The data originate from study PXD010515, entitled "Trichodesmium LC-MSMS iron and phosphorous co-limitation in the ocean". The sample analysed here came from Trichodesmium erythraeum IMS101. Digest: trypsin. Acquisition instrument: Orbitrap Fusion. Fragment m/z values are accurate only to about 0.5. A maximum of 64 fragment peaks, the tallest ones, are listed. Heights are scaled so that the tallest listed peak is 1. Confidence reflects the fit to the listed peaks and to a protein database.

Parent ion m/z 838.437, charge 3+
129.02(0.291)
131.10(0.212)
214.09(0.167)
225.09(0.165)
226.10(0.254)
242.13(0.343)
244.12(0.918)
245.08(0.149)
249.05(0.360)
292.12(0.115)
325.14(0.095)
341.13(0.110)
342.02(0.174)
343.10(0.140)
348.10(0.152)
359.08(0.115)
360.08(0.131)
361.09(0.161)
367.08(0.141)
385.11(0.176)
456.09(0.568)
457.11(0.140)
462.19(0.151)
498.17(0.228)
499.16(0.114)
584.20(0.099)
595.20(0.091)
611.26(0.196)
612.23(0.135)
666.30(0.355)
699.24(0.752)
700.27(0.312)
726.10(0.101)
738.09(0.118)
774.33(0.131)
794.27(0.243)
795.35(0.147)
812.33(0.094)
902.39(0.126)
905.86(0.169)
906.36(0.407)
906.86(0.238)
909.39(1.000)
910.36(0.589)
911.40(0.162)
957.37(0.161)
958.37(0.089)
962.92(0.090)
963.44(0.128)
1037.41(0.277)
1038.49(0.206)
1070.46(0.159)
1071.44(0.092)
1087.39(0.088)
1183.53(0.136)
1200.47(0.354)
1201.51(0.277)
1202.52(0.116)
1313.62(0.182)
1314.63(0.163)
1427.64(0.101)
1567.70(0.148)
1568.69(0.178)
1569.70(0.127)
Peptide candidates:
1) IQTM[+15.9949]VNPGTEIIYKPLPQDDPK [secure, 99%]
Mods: oxidation on M4
Chemical formula: C112H181N27O36S
Calculated monoisotopic mass: 2512.2883 Da
Intensity explained: 57%
Bond coverage: 10 of 21
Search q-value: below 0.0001
Peak assignments:
909.39 y8
244.12 y2
699.24 y6
910.36 y8 isotope
456.09 y4-H2O
906.36 y16^2+
1200.47 y10 or b11
242.13 b2
700.27 y6 isotope
129.02 y1-H2O
1037.41 y9
226.10 y2-H2O
1038.49 y9 isotope
1313.62 y11 or b12
214.09 a2
225.09 b2-NH3
1070.46 b10-NH3
462.19 a4
1183.53 y10-NH3 or b11-NH3
963.44 y17^2+
359.08 y3
341.13 y3-H2O
584.20 y5-H2O
325.14 b3-H2O
812.33 y7
1071.44 b10-NH3 isotope
1087.39 b10